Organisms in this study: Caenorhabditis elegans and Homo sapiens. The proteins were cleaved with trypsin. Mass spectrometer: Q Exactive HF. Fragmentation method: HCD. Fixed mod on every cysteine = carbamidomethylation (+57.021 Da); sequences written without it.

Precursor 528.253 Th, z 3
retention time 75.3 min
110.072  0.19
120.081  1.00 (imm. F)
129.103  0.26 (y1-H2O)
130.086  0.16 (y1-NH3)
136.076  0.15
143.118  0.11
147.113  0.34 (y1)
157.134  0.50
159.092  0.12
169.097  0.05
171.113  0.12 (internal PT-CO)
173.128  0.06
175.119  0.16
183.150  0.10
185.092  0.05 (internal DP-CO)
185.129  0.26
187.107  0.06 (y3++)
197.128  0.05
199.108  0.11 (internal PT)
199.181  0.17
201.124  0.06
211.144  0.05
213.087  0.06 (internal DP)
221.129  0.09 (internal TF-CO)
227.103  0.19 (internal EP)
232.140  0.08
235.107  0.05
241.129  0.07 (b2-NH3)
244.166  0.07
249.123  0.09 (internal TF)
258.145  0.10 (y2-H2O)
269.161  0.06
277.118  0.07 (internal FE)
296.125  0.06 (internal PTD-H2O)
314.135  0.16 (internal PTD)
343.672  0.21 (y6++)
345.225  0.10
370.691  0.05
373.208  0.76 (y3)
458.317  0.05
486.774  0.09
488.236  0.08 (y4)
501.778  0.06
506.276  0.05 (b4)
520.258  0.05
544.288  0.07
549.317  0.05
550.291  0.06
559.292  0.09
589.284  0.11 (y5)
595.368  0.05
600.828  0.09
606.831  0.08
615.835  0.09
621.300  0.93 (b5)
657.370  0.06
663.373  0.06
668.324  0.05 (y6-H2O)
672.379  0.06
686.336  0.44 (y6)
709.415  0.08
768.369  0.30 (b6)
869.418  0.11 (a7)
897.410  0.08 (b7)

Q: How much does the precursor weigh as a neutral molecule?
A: Result 1581.737 Da; calc: (m/z − 1.00728) × 3.

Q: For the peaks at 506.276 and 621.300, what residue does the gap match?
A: The gap is 115.024, which matches aspartate (D), residue mass 115.027.

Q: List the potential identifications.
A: TRTFDFEPTDPEK
How sure: 0.99
Close rivals: none

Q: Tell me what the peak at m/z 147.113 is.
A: The peak at m/z 147.113 comes from y1, that is, the last residue (K), charge 1+.

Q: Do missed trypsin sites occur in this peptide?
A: The missed-cleavage count is 1, with no cut after R2.

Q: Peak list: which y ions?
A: y1, y3, y4, y5 and y6.